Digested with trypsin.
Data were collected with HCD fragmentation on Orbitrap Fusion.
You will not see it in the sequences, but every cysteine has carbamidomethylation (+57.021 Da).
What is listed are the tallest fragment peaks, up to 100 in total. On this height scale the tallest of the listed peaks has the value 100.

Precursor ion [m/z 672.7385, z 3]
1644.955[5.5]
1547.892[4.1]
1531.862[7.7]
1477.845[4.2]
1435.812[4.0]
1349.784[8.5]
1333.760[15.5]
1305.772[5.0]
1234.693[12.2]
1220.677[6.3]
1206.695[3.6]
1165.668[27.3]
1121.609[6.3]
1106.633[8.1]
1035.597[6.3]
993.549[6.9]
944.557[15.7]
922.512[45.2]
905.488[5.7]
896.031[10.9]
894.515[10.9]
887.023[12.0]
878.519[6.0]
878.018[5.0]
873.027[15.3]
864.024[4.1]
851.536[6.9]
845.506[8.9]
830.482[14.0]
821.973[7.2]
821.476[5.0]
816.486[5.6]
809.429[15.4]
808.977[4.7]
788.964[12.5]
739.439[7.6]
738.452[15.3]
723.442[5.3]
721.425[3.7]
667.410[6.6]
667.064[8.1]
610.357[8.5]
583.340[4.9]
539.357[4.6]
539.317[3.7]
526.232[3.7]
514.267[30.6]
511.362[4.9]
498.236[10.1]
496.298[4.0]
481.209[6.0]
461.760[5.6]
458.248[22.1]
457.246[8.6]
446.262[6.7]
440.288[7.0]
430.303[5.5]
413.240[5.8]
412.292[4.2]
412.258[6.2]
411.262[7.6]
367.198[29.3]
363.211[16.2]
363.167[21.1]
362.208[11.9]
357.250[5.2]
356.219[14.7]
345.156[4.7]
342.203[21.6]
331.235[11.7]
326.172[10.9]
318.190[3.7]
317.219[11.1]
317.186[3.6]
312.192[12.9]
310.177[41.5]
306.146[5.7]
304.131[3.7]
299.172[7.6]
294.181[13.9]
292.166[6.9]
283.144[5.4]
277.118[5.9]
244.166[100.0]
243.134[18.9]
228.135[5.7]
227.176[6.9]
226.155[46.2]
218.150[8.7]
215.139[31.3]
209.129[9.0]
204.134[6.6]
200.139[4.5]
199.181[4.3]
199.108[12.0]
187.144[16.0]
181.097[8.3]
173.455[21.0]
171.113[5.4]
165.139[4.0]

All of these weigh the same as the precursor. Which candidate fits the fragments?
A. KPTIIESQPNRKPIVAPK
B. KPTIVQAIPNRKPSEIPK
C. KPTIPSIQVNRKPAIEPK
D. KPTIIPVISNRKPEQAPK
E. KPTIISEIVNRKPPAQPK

B; KPTIVQAIPNRKPSEIPK. The b and y ions that match come to 8 for A, 18 for B, 8 for C, 8 for D and 10 for E.

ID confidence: 99%
Annotation:
m/z 244.166: y2
m/z 357.250: y3
m/z 1165.668: y10
m/z 583.340: y10^2
m/z 1349.784: y12
m/z 1477.845: y13
m/z 788.964: y14^2
m/z 845.506: y15^2
m/z 896.031: y16^2
m/z 944.557: y17^2
m/z 226.155: b2
m/z 440.288: b4
m/z 539.357: b5
m/z 667.410: b6
m/z 738.452: b7
m/z 851.536: b8
m/z 830.482: b15^2
m/z 887.023: b16^2
m/z 209.129: b2-NH3
m/z 310.177: b3-NH3
m/z 721.425: b7-NH3
m/z 821.476: b15-H2O^2
m/z 821.973: b15-NH3^2
m/z 878.018: b16-H2O^2
m/z 878.519: b16-NH3^2
m/z 412.292: a4
m/z 511.362: a5
m/z 667.064: precursor-NH3^3
m/z 294.181: int. PTI-H2O
m/z 299.172: int. VQA
m/z 312.192: int. PTI
m/z 411.262: int. PTIV
m/z 412.258: int. IVQA
m/z 496.298: int. PNRK
m/z 539.317: int. PTIVQ
m/z 610.357: int. PTIVQA